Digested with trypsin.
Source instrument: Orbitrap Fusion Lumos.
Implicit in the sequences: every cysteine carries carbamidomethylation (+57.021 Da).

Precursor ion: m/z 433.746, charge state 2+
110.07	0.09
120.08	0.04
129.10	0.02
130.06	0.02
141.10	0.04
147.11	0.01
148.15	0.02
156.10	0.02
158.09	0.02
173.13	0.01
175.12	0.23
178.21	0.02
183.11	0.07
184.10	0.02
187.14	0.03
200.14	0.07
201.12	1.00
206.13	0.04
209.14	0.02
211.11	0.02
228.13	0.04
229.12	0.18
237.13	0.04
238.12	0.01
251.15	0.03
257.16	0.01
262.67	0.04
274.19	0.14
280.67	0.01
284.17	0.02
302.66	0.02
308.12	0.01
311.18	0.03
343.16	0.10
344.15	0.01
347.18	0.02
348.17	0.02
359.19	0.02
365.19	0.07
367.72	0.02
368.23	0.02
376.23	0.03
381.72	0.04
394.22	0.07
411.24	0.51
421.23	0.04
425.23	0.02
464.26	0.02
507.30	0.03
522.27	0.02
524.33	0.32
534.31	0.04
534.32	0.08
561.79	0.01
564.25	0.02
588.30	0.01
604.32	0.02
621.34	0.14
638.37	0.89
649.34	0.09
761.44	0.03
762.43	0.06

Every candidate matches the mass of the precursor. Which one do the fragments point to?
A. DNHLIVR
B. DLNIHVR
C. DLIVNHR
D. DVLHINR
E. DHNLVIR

B fits best.

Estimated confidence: confident, 99%
Annotation: 201.12 a2 | 638.37 y5 | 411.24 y3 | 524.33 y4 | 175.12 y1 | 229.12 b2 | 621.34 y5-NH3 | 274.19 y2 | 343.16 b3 | 110.07 imm H | 200.14 internal-LN-CO | 394.22 y3-NH3 | 365.19 internal-NIH | 262.67 y4(2+) | 228.13 internal-LN | 237.13 internal-HV | 376.23 y6(2+) | 507.30 y4-NH3 | 251.15 internal-IH | 311.18 y5-NH3(2+) | 367.72 y6-NH3(2+) | 158.09 y1-NH3 | 464.26 internal-NIHV | 425.23 precursor-NH3(2+) | 209.14 internal-HV-CO | 211.11 b2-H2O | 257.16 y2-NH3